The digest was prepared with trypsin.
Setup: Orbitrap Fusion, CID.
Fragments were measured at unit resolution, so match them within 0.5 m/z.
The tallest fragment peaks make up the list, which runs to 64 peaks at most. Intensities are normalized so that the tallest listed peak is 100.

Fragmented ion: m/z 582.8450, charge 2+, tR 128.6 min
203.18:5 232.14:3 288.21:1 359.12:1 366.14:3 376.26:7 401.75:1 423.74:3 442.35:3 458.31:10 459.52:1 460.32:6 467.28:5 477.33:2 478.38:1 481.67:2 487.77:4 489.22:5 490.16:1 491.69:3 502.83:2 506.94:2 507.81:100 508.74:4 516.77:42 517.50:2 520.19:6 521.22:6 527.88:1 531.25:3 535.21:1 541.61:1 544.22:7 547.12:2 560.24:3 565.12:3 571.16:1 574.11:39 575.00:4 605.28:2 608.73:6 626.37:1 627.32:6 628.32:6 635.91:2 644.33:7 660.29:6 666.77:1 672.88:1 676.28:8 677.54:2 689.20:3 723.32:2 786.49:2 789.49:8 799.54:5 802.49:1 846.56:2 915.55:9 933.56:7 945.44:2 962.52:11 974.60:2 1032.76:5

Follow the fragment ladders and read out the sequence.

A neutral mass of 1163.675 Da follows from the precursor at m/z 582.8450 with charge 2+.

y ladder, read from the C-terminal end, beginning with water plus a proton (19.018):
y2 232.14: +213.12 = possibly G + R, or N + V (order not shown)
y4 376.26: +144.12 = possibly G + S (order not shown)
y5 489.22: +112.96 = L/I
y6 560.24: +71.02 = A
y7 723.32: +163.08 = Y
Delta (MH+ - last y): 441.36 = possibly D + P, or L/I + V, after taking off the terminal +229.16 (order not shown)

The b series goes from the N-terminus, and its starting value is a proton (1.007):
b2 442.35: +441.34 = possibly D + P, or L/I + V, after taking off the terminal +229.16 (order not shown)
b4 676.28: +233.93 = possibly A + Y, or F + S, or H + P, or M(+15.99) + S (order not shown)
b5 789.49: +113.21 = L/I
b6 846.56: +57.07 = G
b7 933.56: +87.00 = S
b8 1032.76: +99.20 = V
Gap between the last b ion and the whole peptide (MH+, less water): 113.91 = N

Combined: <441.34>YALGSVN. These steps give only the mass of each gap. L = Leu or Ile.

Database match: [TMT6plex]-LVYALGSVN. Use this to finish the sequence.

- [TMT6plex]-LV: calculated 441.315, observed 441.34
The peptide's calculated mass is 1163.675 Da.

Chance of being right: 99%
Ions assigned: y2 = 232.14 | y4 = 376.26 | b2 = 442.35 | y5 = 489.22 | y5 isotope = 490.16 | y6 = 560.24 | parent-H2O²⁺ = 574.11 | b4 = 676.28 | y7 = 723.32 | b5 = 789.49 | b6 = 846.56 | b7-H2O = 915.55 | b7 = 933.56 | b8 = 1032.76